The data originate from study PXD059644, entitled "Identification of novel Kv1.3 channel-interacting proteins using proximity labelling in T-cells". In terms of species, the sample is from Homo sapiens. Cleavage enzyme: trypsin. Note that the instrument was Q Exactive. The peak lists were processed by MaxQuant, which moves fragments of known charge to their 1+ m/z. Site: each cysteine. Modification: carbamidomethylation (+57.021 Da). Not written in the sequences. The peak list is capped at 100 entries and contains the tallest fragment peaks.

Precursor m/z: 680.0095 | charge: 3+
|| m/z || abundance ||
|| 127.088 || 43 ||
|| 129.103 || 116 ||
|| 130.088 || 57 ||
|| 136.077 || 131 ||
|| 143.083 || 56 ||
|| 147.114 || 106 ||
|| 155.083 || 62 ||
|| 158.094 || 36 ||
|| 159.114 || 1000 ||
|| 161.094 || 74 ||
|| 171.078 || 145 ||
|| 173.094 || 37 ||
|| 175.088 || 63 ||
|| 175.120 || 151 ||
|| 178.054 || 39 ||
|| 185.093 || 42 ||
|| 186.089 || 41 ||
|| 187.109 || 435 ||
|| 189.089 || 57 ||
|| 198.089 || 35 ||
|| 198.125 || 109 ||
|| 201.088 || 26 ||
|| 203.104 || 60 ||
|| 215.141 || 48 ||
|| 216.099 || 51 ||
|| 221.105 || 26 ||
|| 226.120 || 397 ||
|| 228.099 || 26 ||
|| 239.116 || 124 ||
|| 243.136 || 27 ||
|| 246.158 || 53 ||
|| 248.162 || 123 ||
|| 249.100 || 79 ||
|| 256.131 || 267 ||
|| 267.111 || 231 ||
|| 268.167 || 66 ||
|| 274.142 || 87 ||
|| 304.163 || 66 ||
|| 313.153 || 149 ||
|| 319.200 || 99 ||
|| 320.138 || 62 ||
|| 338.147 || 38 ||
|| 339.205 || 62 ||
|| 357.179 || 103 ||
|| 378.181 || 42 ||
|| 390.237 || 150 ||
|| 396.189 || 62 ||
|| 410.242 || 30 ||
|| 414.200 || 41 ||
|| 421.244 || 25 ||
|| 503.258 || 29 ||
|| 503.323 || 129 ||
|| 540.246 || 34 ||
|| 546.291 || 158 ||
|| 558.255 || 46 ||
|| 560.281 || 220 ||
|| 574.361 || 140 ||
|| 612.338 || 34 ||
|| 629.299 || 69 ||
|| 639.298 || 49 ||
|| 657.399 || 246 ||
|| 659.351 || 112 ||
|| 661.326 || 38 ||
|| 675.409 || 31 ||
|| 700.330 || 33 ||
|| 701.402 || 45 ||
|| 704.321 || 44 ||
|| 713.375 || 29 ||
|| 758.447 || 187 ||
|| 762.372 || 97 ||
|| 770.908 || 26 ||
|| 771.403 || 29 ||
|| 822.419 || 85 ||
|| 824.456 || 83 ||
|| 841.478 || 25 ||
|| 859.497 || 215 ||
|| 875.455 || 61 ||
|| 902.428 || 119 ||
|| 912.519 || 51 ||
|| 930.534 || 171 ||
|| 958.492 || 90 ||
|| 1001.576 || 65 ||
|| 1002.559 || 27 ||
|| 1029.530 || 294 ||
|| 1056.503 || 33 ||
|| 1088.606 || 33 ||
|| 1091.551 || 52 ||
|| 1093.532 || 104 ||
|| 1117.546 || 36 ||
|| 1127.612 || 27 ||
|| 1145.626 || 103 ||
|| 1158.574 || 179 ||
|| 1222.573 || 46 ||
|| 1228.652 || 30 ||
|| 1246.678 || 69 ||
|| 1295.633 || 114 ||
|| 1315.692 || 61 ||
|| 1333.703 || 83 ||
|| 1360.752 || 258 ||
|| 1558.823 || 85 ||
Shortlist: no confident match
Neutral mass: 2037.007 Da